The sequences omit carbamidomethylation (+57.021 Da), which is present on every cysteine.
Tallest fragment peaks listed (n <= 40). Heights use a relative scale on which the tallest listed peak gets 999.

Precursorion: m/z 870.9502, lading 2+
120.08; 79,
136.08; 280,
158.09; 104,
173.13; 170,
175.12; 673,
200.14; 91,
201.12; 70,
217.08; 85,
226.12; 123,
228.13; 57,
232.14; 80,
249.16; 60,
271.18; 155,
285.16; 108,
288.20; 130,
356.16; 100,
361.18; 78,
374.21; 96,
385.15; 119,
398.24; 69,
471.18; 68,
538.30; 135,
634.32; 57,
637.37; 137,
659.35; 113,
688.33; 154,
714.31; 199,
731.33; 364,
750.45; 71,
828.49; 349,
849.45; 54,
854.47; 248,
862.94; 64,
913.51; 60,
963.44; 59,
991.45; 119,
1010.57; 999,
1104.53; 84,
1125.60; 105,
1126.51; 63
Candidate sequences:
1. [Carbamyl]-SISERDPYLVSYLR (confidence 0.99)
Modifications: carbamylation on the N-terminus; Calculated mass: 1739.8842 Da; Explained intensity: 67%; Bond coverage: 8 of 13; Protein: Caspase recruitment domain-containing protein 8 (CARD8, Q9Y2G2); Protein positions: 520-533; Observed mass: 1739.886 Da; Residues the ladder does not order: S1-R5, S11-Y12
Assigned peaks: 175.12 -> y1 | 288.20 -> y2 | 538.30 -> y4 | 637.37 -> y5 | 750.45 -> y6 | 913.51 -> y7 | 1010.57 -> y8 | 1125.60 -> y9 | 731.33 -> b6 | 991.45 -> b8 | 1104.53 -> b9 | 158.09 -> y1-NH3 | 271.18 -> y2-NH3 | 226.12 -> b2-H2O | 714.31 -> b6-NH3 | 173.13 -> IS-CO internal | 201.12 -> IS internal | 217.08 -> SE internal | 374.21 -> PYL internal | 136.08 -> Imm-Y

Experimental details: In terms of species, the sample is from Homo sapiens. Sample conditions: clinical group: histologically normal; time: adult; material: CD4+ T cells; extract: basic reversed-phase peptide fractionation; method: basic reversed-phase fractionation, LTQ Orbitrap Velos; fraction: 12. Peptides were produced with trypsin as the protease. Dissociation method: HCD.